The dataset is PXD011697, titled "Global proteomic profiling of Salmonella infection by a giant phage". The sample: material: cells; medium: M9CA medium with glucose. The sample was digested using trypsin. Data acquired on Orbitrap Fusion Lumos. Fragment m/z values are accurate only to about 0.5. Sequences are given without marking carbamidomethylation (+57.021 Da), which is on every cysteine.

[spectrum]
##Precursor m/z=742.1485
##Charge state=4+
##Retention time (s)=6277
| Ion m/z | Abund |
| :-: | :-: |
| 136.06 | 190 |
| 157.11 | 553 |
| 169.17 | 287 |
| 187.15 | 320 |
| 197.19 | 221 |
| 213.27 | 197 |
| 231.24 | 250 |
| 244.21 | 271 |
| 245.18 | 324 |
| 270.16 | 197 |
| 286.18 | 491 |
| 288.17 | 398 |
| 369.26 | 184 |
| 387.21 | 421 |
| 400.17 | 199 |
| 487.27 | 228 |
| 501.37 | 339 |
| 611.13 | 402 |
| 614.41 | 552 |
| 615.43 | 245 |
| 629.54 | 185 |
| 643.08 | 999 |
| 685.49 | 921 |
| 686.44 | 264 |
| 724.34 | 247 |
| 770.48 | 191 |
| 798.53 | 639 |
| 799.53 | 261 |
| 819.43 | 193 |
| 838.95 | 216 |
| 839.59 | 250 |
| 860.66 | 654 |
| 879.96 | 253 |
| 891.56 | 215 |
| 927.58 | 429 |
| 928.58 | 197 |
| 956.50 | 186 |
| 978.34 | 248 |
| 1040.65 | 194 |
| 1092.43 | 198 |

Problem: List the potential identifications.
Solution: VGETPVSILAHTLDM[+15.9949]TPM[+15.9949]IEIAITRPK (very high, 99%)

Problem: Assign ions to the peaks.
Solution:
157.11,b2
244.21,y2
286.18,b3
369.26,b4-H2O
387.21,b4
400.17,y3 or y7(2+)
501.37,y4
614.41,y5
615.43,y5 M+1
643.08,y11(2+)
685.49,y6
686.44,y6 M+1
798.53,y7
799.53,y7 M+1
860.66,y23(3+)
927.58,y8
928.58,y8 M+1
956.50,y26(3+)
1040.65,y9
1092.43,y19(2+)

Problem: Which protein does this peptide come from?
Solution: Uncharacterized protein (SPN3US_0194, G5DET7), residues 46 to 72.

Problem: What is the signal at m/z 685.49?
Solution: m/z 685.49 is identified as y6, representing the last 6 residues (AITRPK), charge 1+.

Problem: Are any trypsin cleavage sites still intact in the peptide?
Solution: Count: 0.

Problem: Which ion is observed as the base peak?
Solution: m/z 643.08 = y11(2+); the last 11 residues (PMIEIAITRPK), charge 2+.